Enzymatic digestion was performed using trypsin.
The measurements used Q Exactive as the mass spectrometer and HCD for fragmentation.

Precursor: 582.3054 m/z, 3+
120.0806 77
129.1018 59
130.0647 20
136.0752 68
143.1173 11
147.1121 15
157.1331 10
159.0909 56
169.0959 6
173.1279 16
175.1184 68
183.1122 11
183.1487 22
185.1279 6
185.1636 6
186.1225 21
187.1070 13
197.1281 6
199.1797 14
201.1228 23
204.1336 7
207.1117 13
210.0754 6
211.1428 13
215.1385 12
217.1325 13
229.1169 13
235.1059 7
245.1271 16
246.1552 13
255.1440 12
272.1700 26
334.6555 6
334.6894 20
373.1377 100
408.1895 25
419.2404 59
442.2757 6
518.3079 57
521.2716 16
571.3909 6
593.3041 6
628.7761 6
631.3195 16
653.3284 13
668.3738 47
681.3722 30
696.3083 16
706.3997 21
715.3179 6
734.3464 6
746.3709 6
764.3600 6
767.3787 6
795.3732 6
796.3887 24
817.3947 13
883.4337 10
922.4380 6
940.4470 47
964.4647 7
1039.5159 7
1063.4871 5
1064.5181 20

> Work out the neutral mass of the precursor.
1743.894 Da. Working: subtract the proton mass 1.00728 from the m/z, then multiply by 3.

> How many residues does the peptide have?
15 residues in total.

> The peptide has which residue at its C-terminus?
R, that is, arginine.

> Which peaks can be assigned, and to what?
175.1184 y1 +R, 272.1700 y2 +P, 419.2404 y3 +F, 518.3079 y4 +V, 681.3722 y5 +Y, 796.3887 y6 +D, 883.4337 y7 +S, 940.4470 y8 +G, 1039.5159 y9 +V, 186.1225 b2 +GK, 593.3041 b5 +PFY, 706.3997 b6 +L, 255.1440 y2-NH3, 922.4380 y8-H2O, 169.0959 b2-NH3, 207.1117 b4-NH3^2, 217.1325 PF-CO internal, 245.1271 PF internal, 408.1895 PFY internal, 521.2716 PFYL internal, 120.0806 F immonium, 136.0752 Y immonium

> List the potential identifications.
GKPFYLVGSDYVFPR
Confidence in the match: high
Other contenders: none close

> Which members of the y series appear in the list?
y1, y2, y3, y4, y5, y6, y7, y8 and y9.

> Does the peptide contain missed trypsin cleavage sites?
Zero missed sites.